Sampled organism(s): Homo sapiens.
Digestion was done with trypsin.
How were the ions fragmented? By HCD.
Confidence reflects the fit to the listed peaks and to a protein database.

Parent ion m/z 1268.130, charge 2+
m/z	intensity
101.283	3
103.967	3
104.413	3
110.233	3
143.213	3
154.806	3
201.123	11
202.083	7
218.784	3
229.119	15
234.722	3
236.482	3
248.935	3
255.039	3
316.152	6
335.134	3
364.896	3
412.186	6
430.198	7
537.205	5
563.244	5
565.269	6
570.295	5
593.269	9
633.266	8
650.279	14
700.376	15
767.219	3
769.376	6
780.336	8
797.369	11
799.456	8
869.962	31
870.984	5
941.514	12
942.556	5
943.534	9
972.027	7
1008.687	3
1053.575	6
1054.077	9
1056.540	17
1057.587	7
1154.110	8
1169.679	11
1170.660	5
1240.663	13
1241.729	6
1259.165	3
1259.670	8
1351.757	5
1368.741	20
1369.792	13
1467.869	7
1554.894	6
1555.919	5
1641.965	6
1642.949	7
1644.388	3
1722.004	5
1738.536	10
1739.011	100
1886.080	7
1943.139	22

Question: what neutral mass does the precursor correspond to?
Subtract 1.00728 from the m/z and multiply the result by 2: 2534.245 Da.

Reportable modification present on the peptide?
No.

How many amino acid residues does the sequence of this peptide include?
A total of 23 residues.

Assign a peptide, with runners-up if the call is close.
DISNYGFPSSVQAIDAAVFYRSK (99%)

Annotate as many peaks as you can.
a2 201.123
b2 229.119
b3 316.152
int(NYG) 335.134
b4-H2O 412.186
b4 430.198
b6 650.279
y5 700.376
y6 799.456
y16++ 869.962
y8 941.514
y9 1056.540
y11 1240.663
y12 1368.741

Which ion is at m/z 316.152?
Peak m/z 316.152 -> b3: the first 3 residues (DIS), charge 1+.

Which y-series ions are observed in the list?
y5, y6, y8, y9, y11, y12 and y16.